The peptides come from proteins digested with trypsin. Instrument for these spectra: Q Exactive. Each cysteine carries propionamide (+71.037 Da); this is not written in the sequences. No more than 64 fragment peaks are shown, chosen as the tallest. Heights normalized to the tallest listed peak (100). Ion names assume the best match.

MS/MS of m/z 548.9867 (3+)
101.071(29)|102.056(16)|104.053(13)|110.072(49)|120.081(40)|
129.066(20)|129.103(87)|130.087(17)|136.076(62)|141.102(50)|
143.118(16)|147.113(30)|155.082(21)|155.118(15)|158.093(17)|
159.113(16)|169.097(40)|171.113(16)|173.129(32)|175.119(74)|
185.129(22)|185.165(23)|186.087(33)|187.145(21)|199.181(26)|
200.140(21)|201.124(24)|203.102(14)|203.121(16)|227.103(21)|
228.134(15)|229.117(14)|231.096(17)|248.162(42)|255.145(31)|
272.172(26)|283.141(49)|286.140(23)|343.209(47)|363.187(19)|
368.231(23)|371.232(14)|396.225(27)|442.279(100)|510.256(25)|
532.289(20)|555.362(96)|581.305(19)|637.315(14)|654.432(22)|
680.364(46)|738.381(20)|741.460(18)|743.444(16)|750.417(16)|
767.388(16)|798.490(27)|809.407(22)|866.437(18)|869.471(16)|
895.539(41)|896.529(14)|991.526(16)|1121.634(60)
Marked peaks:
442.28 y4
555.36 y5
175.12 y1
1121.63 y11
141.10 a2
283.14 b3
343.21 y3
895.54 y9
169.10 b2
186.09 int. AN
255.15 a3
798.49 y8
396.23 b4
272.17 y2
368.23 a4
654.43 y6
200.14 int. NI-CO
227.10 int. PE
155.08 int. PG
741.46 y7
158.09 y1-NH3
143.12 int. VA-CO
991.53 b10
171.11 int. VA
102.06 E immonium
750.42 b7
228.13 int. NI
371.23 y7^2
Best hit: PANIKPEPGSVLVAPR, 99%
Theoretical neutral mass: 1643.9359 Da
Error: +1.4 ppm
Matched intensity: 51%
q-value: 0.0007